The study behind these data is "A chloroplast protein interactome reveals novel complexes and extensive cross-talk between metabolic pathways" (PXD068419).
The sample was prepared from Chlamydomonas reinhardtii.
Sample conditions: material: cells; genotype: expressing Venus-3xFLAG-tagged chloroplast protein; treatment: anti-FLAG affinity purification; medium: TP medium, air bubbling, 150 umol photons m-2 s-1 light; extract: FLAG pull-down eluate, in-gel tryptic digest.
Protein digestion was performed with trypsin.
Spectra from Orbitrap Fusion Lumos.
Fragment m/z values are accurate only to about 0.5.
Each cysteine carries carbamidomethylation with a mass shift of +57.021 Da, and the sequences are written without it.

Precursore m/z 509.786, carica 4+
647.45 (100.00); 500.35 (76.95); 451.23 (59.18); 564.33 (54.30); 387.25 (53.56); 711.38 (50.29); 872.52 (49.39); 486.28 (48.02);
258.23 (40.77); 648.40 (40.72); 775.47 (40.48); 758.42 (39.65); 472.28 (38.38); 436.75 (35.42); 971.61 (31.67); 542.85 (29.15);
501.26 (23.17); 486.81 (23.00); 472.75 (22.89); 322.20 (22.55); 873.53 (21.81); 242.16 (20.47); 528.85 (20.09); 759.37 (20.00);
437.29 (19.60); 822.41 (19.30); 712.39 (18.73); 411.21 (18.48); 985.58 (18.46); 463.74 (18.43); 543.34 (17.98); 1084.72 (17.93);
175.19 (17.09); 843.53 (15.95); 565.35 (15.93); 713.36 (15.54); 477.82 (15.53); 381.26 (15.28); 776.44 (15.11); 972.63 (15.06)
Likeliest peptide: KIKESTGQVLLQFLEM[+15.9949]R (very high)
Modifications: oxidation on M16
Matched intensity: 43%
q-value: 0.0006
Protein match: Small ribosomal subunit protein uS4c (rps4, P48270)
Protein's organism: Chlamydomonas reinhardtii
Observed mass: 2035.115 Da
Interpreted peaks: 175.19 y(1) | 242.16 b(2) | 322.20 y(2) | 436.75 b(8)++ | 451.23 y(3) | 486.28 b(9)++ | 542.85 b(10)++ | 564.33 y(4) | 565.35 y(4) 13C | 711.38 y(5) | 712.39 y(5) 13C | 822.41 y(6)-NH3 | 872.52 b(8) | 873.53 b(8) 13C | 971.61 b(9) | 972.63 b(9) 13C | 1084.72 b(10)